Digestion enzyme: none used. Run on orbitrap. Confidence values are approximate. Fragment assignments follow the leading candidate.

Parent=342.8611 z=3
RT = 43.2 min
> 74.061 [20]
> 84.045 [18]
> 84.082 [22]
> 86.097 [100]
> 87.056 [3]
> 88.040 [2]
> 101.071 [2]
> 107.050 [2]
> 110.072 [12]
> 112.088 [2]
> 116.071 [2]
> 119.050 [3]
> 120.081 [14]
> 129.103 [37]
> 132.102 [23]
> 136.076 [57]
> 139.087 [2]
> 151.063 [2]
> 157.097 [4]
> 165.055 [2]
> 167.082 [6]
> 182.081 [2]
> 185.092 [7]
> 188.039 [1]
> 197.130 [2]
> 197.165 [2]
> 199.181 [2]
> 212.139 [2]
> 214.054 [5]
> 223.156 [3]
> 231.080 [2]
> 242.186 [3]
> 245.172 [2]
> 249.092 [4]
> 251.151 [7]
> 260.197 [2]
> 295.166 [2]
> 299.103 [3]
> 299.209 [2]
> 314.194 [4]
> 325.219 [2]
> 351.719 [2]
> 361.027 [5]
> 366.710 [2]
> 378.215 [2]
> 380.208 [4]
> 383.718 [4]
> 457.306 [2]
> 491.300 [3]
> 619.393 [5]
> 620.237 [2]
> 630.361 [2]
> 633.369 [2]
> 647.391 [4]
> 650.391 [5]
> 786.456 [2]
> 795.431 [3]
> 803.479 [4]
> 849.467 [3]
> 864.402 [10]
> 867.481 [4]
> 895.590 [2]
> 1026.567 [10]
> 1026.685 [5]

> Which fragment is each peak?
y1 = 132.102; y2 = 295.166; y5 = 650.391; b2 = 249.092; b6++ = 366.710; y5-NH3 = 633.369; b2-CH4SO = 185.092; b2-H2O = 231.080; a1 = 74.061; precursor = 1026.567; internal KL = 242.186; imm(K-NH3) = 84.082; imm(L/I) = 86.097; imm(N) = 87.056; imm(Y) = 136.076

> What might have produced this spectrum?
TM[+15.9949]KLKNYL (98%)

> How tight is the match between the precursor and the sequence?
The expected m/z is 342.8599, making the error +3.4 ppm.

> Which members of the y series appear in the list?
y1, y2 and y5.